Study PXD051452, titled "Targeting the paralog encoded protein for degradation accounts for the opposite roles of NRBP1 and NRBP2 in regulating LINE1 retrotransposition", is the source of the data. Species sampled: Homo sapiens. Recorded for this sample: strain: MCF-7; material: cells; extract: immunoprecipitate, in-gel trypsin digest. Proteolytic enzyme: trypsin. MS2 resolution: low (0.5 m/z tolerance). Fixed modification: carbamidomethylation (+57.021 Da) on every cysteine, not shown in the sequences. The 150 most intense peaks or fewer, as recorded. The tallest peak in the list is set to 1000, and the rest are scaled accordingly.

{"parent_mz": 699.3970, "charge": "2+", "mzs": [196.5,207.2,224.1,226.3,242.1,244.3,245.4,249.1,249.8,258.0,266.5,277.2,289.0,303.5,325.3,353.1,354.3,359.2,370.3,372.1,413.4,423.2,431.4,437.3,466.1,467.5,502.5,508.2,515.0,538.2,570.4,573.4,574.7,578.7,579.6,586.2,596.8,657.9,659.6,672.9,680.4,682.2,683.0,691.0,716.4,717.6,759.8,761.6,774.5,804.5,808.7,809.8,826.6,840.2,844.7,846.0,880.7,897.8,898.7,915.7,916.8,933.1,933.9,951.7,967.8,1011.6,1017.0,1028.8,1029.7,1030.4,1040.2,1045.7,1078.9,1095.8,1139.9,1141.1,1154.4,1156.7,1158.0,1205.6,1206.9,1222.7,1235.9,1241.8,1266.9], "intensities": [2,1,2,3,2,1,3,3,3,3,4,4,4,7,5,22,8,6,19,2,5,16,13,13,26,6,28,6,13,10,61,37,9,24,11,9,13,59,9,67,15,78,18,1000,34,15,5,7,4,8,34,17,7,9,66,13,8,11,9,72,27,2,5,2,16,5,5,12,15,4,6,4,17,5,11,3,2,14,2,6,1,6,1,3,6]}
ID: QLQLAQE(+14.02)AAQKR
Estimated probability: 90%
Error: +0.6 ppm
Intensity explained: 19%
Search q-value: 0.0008
Protein: Plectin (PLEC, Q15149)
Protein positions: 2172-2183
Protein's organism: Homo sapiens
Precursor neutral mass: 1396.779 Da
Matched peaks:
* 502.5 = y4
* 573.4 = y5 +A
* 716.4 = y6 +E(+14.02)
* 844.7 = y7 +Q
* 915.7 = y8 +A
* 578.7 = y10++ +QL
* 353.1 = b3-NH3
* 466.1 = b4-NH3
* 808.7 = b7-NH3
* 717.6 = y6 13C
* 809.8 = b7-NH3 13C
* 916.8 = y8 13C